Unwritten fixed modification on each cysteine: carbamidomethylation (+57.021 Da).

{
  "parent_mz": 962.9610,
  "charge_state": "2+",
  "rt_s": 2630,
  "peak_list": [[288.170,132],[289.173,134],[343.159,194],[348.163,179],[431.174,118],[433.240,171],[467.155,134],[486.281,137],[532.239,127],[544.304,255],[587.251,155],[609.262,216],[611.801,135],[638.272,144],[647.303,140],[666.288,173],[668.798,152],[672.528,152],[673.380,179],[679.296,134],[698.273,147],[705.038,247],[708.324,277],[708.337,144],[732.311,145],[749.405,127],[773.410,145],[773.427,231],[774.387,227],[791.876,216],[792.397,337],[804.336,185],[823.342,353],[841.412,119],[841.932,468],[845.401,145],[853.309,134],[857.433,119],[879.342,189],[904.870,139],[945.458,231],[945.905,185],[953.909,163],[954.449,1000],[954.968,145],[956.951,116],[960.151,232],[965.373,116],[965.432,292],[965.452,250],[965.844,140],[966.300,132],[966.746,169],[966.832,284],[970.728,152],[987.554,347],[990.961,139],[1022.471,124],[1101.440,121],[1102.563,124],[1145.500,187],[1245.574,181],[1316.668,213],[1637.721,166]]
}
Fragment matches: 773.43 is y6, 987.55 is y8, 1316.67 is y11, 841.41 is y14^2, 343.16 is b3, 609.26 is b5, 708.34 is b6, 823.34 is b7, 954.45 is precursor-NH3^2, 431.17 is int(VDDT)
Possible sequences:
1. NEVHEVDDTIQTLQQR (more likely than not)
Measured neutral mass: 1923.907 Da

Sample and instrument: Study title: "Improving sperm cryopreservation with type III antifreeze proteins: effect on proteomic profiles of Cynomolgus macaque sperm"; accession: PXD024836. Recorded for this sample: organism: Macaca fascicularis; material: sperm. Enzymatic digestion was performed using trypsin. The peptides were measured on timsTOF Pro.